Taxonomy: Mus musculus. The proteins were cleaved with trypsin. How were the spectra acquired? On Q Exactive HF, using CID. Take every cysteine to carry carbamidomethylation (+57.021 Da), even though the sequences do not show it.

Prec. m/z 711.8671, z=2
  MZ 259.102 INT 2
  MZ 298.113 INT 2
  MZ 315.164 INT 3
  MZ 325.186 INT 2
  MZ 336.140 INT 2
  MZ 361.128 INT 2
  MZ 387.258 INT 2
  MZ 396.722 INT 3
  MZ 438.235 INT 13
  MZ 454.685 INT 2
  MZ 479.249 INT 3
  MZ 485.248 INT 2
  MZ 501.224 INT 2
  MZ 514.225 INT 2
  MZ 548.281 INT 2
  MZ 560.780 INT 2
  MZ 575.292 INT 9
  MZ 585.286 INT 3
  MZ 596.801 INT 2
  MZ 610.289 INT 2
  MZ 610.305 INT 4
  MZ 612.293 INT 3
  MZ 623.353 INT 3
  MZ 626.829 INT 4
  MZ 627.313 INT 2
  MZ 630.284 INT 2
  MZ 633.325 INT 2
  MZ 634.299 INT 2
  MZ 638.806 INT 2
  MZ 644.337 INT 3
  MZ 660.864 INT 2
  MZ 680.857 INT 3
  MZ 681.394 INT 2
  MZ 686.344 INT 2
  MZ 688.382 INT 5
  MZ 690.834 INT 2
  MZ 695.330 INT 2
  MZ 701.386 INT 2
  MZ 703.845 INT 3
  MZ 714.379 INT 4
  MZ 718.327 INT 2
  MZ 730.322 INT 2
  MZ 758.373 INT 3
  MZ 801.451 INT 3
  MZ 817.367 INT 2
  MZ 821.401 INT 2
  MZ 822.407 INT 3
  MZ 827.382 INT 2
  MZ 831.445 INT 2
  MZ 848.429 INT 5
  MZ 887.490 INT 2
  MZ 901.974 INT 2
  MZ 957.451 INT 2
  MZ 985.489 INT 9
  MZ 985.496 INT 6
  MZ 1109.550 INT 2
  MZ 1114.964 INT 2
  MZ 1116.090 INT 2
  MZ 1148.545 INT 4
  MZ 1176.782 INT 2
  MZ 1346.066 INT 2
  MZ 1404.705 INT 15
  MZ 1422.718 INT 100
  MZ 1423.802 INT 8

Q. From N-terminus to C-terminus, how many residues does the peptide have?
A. 12 amino acid residues.

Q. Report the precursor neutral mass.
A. Multiplying (m/z − 1.00728) by 2 gives a neutral mass of 1421.720 Da.

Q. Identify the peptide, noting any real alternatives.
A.
#1 KADFCIIHYAGK (prob. 0.99)

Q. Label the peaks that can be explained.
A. b3 315.16 | y4 438.24 | int(IHYA) 485.25 | y5 575.29 | b10^2+ 610.31 | y10^2+ 612.29 | b11^2+ 638.81 | y6 688.38 | b6-NH3 718.33 | y7 801.45 | b7 848.43 | b8 985.49 | b9 1148.55 | p 1422.72